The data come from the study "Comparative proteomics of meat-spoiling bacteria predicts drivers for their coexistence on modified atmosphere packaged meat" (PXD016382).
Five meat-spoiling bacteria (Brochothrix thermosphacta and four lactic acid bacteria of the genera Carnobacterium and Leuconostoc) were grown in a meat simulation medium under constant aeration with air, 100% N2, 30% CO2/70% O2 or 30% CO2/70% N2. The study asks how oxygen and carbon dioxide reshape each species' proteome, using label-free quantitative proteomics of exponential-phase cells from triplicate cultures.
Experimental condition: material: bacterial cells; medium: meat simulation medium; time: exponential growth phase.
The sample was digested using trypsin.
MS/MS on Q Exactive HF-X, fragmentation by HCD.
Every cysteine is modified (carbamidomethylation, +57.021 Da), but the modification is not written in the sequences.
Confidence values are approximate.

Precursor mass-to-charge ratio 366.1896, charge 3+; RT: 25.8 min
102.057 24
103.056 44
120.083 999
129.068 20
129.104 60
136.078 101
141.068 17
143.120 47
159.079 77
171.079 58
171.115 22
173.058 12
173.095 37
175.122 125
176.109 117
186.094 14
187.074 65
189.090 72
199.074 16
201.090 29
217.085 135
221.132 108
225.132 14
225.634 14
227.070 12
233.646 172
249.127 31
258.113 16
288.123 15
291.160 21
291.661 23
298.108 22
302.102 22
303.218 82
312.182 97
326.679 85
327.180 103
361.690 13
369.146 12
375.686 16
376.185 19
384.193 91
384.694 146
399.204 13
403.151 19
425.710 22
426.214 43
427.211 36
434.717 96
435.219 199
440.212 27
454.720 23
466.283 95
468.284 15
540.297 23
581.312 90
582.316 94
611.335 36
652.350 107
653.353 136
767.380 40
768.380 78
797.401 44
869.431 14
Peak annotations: 175.122 y1 | 312.182 y2 | 427.211 y3 | 540.297 y4 | 611.335 y5 | 797.401 y7 | 399.204 y7 2+ | 171.115 b2 | 361.690 y6-H2O 2+ | 454.720 y8-H2O 2+ | 143.120 a2 | 102.057 immonium E
Top candidate: VAEGEALDHR, 0.90
Elemental formula: C45H73N15O17
Calculated monoisotopic mass: 1095.5309 Da
Error: +14.6 ppm
Explained intensity: 11%
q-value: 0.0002
Source protein: L-lactate dehydrogenase (RAK27_01340, A0AAW9JLM7)
Protein positions: 40-49
Organism: Carnobacterium maltaromaticum
Stretches of unproven order: V1-A2, G4-E5